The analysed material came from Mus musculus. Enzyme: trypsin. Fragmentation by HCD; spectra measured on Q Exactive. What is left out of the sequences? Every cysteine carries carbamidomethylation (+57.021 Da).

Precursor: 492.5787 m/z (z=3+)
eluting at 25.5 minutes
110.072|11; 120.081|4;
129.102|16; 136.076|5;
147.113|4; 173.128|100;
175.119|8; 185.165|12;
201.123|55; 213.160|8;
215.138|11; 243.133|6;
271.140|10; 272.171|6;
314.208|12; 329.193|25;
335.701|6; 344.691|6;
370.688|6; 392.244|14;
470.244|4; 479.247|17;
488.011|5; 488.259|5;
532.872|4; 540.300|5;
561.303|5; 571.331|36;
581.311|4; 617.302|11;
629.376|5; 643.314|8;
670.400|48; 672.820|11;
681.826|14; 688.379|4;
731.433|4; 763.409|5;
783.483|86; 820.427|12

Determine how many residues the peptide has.
12 amino acid residues.

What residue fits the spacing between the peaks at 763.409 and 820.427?
Delta = 57.018; match: glycine (G) (residue mass 57.021).

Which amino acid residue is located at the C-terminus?
R, arginine.

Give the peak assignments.
175.119 → y1 +R
561.303 → y4 +SGK[+114.0429]
763.409 → y6 +TT
820.427 → y7 +G
479.247 → y8²⁺ +H
617.302 → y10²⁺ +FE
681.826 → y11²⁺ +E
243.133 → b2 +IE
470.244 → y8-H2O²⁺
672.820 → y11-H2O²⁺
215.138 → a2
110.072 → Imm-H
120.081 → Imm-F

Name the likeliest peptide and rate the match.
IEFEHGTTSGK[+114.0429]R, 99%

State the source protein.
Fas apoptotic inhibitory molecule 1 (Faim, Q9WUD8), residues 19 to 30 (not unique: other genes encoding it, 1).